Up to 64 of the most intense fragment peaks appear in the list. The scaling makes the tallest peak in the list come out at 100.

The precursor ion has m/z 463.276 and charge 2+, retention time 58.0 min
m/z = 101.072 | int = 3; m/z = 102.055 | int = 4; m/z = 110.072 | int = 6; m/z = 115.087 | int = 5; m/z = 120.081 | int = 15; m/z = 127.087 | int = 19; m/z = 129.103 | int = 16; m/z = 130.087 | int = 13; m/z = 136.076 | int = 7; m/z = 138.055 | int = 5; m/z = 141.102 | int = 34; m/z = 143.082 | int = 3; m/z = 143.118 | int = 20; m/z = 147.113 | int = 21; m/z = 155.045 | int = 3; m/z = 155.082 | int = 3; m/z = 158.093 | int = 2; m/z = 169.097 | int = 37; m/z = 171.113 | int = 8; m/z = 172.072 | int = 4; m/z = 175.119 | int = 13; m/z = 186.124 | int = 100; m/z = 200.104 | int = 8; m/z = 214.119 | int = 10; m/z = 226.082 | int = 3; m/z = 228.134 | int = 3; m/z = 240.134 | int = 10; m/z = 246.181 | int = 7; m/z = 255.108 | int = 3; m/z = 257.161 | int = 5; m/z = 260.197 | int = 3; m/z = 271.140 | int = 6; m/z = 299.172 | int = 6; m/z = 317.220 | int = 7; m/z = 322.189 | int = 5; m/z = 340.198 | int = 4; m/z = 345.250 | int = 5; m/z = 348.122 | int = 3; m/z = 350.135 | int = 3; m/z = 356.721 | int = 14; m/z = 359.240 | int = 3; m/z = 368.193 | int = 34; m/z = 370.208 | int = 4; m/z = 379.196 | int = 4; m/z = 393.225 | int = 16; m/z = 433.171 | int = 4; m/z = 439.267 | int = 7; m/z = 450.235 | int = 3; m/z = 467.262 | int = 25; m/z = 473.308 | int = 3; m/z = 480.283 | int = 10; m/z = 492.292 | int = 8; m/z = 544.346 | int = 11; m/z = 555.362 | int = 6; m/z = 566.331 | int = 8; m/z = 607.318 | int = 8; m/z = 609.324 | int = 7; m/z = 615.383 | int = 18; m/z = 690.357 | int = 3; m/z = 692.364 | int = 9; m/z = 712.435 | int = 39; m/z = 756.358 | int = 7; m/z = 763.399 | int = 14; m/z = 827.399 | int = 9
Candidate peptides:
  NVPAAQVVK (99%)
PTMs: none | Molecular formula: C41H72N12O12 | Monoisotopic mass: 924.5393 Da | Cleavages seen: 7 of 8 | Source protein: Oxidoreductase, zinc-binding dehydrogenase family protein (L490_1684, A0ABR4RC51) | Protein's organism: Bordetella bronchiseptica
Matched peaks: a2 (186.124); y7 (712.435); int. PAAQ (368.193); int. PAAQV (467.262); y1 (147.113); y6 (615.383); y1-H2O (129.103); y7++ (356.721); y1-NH3 (130.087); y5 (544.346); b2 (214.119); int. PAA (240.134); int. PAAQVV (566.331); y2 (246.181); int. AQV (299.172); int. AAQ (271.140); y3 (345.250); int. AAQV (370.208); immonium Q (101.072); y4 (473.308)
Probably co-isolated: VAM(+15.99)EYGIK (2+, m/z 463.74): b2 (171.113); y2 (260.197); y3 (317.220); y4 (480.283); y5 (609.324); y6 (756.358); y7 (827.399)

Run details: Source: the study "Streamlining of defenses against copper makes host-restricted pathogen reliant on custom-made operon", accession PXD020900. Sample organism: Bordetella bronchiseptica. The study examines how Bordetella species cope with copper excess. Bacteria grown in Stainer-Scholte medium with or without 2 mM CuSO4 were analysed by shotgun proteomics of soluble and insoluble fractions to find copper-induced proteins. Experimental condition: material: cells; medium: Stainer-Scholte medium. For digestion, trypsin was used. The peptides were measured on Q Exactive.